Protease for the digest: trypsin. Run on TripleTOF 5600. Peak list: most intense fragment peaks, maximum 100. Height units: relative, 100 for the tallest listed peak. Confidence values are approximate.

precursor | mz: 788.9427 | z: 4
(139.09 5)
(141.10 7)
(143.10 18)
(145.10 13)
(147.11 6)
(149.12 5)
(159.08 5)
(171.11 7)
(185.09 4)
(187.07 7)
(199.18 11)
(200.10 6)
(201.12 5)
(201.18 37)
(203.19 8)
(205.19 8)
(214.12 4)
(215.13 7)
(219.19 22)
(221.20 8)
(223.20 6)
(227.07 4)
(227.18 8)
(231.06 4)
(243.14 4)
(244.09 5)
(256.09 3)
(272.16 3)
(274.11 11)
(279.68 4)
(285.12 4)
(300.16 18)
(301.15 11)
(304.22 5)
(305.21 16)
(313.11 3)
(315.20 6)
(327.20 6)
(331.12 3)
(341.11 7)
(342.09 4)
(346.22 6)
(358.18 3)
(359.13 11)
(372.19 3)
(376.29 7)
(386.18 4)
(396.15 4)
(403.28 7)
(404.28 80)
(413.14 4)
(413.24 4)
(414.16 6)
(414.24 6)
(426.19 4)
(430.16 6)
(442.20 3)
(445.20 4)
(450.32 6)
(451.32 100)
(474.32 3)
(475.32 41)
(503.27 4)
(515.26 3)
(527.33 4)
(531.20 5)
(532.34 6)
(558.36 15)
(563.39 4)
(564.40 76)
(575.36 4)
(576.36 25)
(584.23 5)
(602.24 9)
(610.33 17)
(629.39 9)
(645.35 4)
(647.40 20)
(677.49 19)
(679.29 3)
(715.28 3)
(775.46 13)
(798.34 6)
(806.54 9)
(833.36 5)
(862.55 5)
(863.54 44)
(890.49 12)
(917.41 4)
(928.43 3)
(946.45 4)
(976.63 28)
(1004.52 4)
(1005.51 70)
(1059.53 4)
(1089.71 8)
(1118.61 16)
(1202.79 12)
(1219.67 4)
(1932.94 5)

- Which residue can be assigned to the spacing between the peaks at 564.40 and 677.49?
  The gap equals 113.09 and corresponds to leucine or isoleucine (L/I), which has a residue mass of 113.08.

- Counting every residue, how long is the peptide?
  Peptide length = 25 residues.

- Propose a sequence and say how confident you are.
  (+304.21)-VATAQDDITGDGTTSNVLIIGELLK(+304.21) [99%]

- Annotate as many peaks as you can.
  159.08 int TG, 171.11 int IG, 199.18 int LI-CO, 200.10 int AQ, 227.18 int LI, 231.06 int DD, 272.16 int ITG, 300.16 int IGE, 301.15 int TAQ, 305.21 intact tag, 327.20 int NVL, 331.12 int TGDG, 372.19 int ATAQ, 376.29 a1, 404.28 b1, 413.24 int IIGE, 414.24 int SNVL, 430.16 int AQDD, 451.32 y1, 475.32 b2, 558.36 b3-H2O, 564.40 y2, 576.36 b3, 629.39 b4-H2O, 647.40 b4, 677.49 y3, 775.46 b5, 806.54 y4, 863.54 y5, 890.49 b6, 976.63 y6, 1005.51 b7, 1089.71 y7, 1118.61 b8, 1202.79 y8, 1219.67 b9, 1932.94 b17-H2O